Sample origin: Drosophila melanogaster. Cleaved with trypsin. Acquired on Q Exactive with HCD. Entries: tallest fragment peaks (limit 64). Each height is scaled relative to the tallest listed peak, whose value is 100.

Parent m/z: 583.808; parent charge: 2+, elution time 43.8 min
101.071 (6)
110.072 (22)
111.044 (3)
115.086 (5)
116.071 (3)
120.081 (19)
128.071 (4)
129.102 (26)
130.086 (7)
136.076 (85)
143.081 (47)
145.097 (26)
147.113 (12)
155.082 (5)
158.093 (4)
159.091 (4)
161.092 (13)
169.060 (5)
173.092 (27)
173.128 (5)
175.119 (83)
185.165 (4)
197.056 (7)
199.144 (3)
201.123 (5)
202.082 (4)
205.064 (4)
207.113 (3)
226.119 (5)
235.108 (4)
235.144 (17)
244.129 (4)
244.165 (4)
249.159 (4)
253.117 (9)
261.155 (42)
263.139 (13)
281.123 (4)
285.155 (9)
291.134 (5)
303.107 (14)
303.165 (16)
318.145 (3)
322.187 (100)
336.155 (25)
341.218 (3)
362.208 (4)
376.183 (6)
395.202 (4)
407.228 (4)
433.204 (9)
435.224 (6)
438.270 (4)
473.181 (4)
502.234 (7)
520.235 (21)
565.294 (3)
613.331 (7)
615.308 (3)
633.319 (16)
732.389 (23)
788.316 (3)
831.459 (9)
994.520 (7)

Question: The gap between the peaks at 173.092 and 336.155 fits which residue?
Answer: gap=163.063; residue=tyrosine (Y); residue mass=163.063

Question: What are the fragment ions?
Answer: 147.113 [y1 +K] | 261.155 [y2 +N] | 376.183 [y3 +N[Deamidated]] | 433.204 [y4 +G] | 520.235 [y5 +S] | 633.319 [y6 +L] | 732.389 [y7 +V] | 831.459 [y8 +V] | 994.520 [y9 +Y] | 173.092 [b2 +TA] | 336.155 [b3 +Y] | 435.224 [b4 +V] | 129.102 [y1-H2O] | 130.086 [y1-NH3] | 244.129 [y2-NH3] | 615.308 [y6-H2O] | 407.228 [y8-H2O^2+] | 155.082 [b2-H2O] | 318.145 [b3-H2O] | 145.097 [a2] | 173.128 [internal LS-CO] | 199.144 [internal VV] | 201.123 [internal LS] | 207.113 [internal AY-CO] | 235.108 [internal AY] | 235.144 [internal YV-CO] | 263.139 [internal YV] | 362.208 [internal YVV] | 136.076 [Imm-Y]

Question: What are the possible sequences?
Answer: TAYVVLSGN[Deamidated]NK - probable, 95%

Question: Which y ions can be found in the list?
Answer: y1, y2, y3, y4, y5, y6, y7, y8 and y9.

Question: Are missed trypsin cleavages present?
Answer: Zero.

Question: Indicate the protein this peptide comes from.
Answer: LD23187p (Dmel\CG6686, Q95TU2), residues 946 to 956 (shared; other genes: 1).